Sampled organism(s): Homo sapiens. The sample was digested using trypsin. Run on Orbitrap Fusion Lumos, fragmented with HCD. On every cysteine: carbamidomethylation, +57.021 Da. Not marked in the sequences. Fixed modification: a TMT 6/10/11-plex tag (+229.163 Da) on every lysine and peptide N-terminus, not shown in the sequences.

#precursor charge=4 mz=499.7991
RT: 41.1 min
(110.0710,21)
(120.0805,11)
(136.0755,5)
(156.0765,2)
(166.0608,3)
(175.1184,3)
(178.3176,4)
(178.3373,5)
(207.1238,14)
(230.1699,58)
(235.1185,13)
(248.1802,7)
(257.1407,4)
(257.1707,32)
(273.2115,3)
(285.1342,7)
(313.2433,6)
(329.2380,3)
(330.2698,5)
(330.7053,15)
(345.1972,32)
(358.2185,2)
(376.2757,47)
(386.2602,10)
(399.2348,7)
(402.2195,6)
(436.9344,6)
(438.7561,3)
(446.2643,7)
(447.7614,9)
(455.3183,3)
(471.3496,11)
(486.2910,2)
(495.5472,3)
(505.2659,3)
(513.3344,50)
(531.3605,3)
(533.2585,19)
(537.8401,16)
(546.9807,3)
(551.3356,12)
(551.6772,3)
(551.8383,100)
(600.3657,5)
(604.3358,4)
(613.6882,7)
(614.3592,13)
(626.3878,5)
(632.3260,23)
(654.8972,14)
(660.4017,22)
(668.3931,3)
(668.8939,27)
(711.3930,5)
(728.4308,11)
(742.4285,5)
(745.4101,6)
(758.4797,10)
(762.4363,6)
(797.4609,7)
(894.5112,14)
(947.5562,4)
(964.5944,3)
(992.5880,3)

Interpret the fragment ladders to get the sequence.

In neutral form, the 4+ precursor at m/z 499.7991 has a mass of 1995.167 Da.

The y series is read from the C-terminus and starts from water plus a proton (19.018):
y1 376.2757: +357.2579 = K(+229.16)
y2 513.3344: +137.0587 = H
y3 660.4017: +147.0673 = F
y4 797.4609: +137.0592 = H
y5 894.5112: +97.0503 = P
From: last y ion; to: whole peptide (MH+); difference: 1101.66 = a gap of unknown composition

The b-ion series, read from the N-terminus, with a start of 1.007 (one proton):
b1 345.1972: +344.1899 = maybe D, after taking off the terminal +229.16
b2 402.2195: +57.0223 = G
b3 533.2585: +131.0390 = M
b4 632.3260: +99.0675 = V
b5 745.4101: +113.0841 = L/I

From b 745.4101, y 894.5112 and the neutral mass: 357.26 = K(+229.16)

Sequence with mass gaps: [344.1899 Da]GMVLKPHFHK. L = Leu or Ile.

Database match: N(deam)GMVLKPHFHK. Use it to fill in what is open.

- (tmt)-N(deam): calculated 344.190, observed 344.1899
Peptide mass: 1995.170 Da (calculated).

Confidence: secure
Fragment assignments: 110.07 = imm H; 120.08 = imm F; 207.12 = internal-PH-CO; 230.17 = whole tag; 235.12 = internal-PH; 257.14 = internal-HF-CO; 257.17 = y2++; 285.13 = internal-HF; 330.71 = y3++; 345.20 = b1; 376.28 = y1; 399.23 = y4++; 402.22 = b2; 446.26 = b8+++; 447.76 = y5++; 455.32 = internal-KP; 471.35 = internal-LK; 495.55 = p-NH3++++; 505.27 = a3; 513.33 = y2; 533.26 = b3; 551.34 = y10+++; 551.84 = b6++; 600.37 = b7++; 604.34 = a4; 626.39 = y6++; 632.33 = b4; 660.40 = y3; 668.89 = b8++; 742.43 = b9++; 745.41 = b5; 797.46 = y4; 894.51 = y5